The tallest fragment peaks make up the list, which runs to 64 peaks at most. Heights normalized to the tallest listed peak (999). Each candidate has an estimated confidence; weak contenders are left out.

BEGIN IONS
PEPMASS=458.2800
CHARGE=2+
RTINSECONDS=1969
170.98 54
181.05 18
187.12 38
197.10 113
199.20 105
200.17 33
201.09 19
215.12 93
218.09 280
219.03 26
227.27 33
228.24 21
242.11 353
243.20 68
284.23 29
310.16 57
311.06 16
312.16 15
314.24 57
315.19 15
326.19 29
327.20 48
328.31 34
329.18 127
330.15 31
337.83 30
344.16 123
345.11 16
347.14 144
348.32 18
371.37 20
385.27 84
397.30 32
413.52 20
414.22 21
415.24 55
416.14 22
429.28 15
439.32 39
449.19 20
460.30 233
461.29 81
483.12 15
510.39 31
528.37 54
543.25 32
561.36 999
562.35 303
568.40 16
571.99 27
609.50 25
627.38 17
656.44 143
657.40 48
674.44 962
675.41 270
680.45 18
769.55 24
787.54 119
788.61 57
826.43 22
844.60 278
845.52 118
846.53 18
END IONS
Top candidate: AGLLTLEAK
Certainty: 0.99
PTMs: none; Precursor mass error: +1.9 ppm
Annotated peaks: y2 (218.09) | b3 (242.11) | y3-H2O (329.18) | y6++ (337.83) | y3 (347.14) | y7-H2O++ (385.27) | y4 (460.30) | y4 isotope (461.29) | y5-H2O (543.25) | y5 (561.36) | y5 isotope (562.35) | y6-H2O (656.44) | y6 (674.44) | y6 isotope (675.41) | b7-H2O (680.45) | y7 (787.54) | y7 isotope (788.61) | y8 (844.60) | y8 isotope (845.52)

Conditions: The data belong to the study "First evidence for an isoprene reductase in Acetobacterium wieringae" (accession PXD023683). Experimental condition: organism: enrichment culture (Acetobacterium wieringae and Comamonas sp.); material: cells; medium: H2/bicarbonate minimal medium; treatment: no isoprene; time: 10 days. Digested with trypsin. Recorded with HCD fragmentation (instrument: Orbitrap Fusion Lumos). The fragment scans are low resolution (about ±0.5 m/z).